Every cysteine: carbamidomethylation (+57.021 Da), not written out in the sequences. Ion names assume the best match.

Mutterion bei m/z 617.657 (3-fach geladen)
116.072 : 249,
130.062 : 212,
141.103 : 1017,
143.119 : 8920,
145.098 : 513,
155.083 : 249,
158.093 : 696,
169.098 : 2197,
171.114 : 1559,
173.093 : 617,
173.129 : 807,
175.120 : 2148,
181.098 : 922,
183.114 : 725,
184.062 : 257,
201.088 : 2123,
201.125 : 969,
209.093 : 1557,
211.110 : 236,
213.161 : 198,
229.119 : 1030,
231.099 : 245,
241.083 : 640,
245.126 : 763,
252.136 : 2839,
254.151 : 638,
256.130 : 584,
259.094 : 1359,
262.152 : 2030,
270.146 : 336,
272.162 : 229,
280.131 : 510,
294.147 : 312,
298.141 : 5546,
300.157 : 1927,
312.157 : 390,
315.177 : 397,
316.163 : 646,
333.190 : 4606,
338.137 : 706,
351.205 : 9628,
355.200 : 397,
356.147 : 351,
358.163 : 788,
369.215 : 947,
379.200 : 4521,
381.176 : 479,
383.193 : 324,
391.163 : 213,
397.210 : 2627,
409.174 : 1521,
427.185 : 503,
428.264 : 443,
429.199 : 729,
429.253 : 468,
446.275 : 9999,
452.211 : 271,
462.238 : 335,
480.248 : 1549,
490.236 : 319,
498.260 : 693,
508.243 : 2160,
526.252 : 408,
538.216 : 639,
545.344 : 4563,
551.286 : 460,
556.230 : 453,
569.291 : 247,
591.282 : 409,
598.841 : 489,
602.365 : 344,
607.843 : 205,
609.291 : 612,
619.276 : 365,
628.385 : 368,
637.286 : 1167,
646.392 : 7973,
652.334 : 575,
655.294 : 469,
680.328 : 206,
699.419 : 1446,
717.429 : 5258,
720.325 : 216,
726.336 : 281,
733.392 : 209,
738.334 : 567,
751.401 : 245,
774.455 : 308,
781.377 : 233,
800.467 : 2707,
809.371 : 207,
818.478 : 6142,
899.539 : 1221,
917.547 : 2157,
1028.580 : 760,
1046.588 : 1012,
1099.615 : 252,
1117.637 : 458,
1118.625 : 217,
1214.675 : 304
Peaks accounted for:
175.120	y1
262.152	y2
333.190	y3
446.275	y4
545.344	y5
646.392	y6
717.429	y7
818.478	y8
917.547	y9
1046.588	y10
1117.637	y11
1214.675	y12
607.843	y12(2+)
209.093	b2
280.131	b3
379.200	b4
508.243	b5
637.286	b6
158.093	y1-NH3
245.126	y2-NH3
315.177	y3-H2O
316.163	y3-NH3
428.264	y4-H2O
429.253	y4-NH3
628.385	y6-H2O
699.419	y7-H2O
800.467	y8-H2O
899.539	y9-H2O
1028.580	y10-H2O
1099.615	y11-H2O
598.841	y12-H2O(2+)
490.236	b5-H2O
619.276	b6-H2O
181.098	a2
252.136	a3
351.205	a4
480.248	a5
609.291	a6
141.103	internal PA-CO
143.119	internal AV-CO
145.098	internal TA-CO
155.083	internal TA-H2O
169.098	internal PA
171.114	internal AV
173.093	internal TA
173.129	internal VT-CO
183.114	internal VT-H2O
201.088	internal AE
201.125	internal VT
211.110	internal VE-H2O
213.161	internal VL
229.119	internal VE
231.099	internal EE-CO
241.083	internal EE-H2O
254.151	internal VTA-H2O
259.094	internal EE
272.162	internal VTA
298.141	internal EPA
300.157	internal AVE
338.137	internal EEP-H2O
356.147	internal EEP
358.163	internal VEE
397.210	internal PAVE
427.185	internal EEPA
429.199	internal AVEE
498.260	internal PAEVT
526.252	internal PAVEE
Hits:
  (pyro)-QPAVEEPAEVTATVLASR | almost certain, 99%
Modified residues: cyclisation to pyroglutamate on the N-terminus; Chemical formula: C80H131N21O29; Intensity explained: 90%; Protein: Intercellular adhesion molecule 3 (ICAM3, P32942); Protein positions: 164-181; Protein's organism: Homo sapiens

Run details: The sample material stems from Homo sapiens. The protease used was trypsin. The technique used to fragment the peptides was HCD.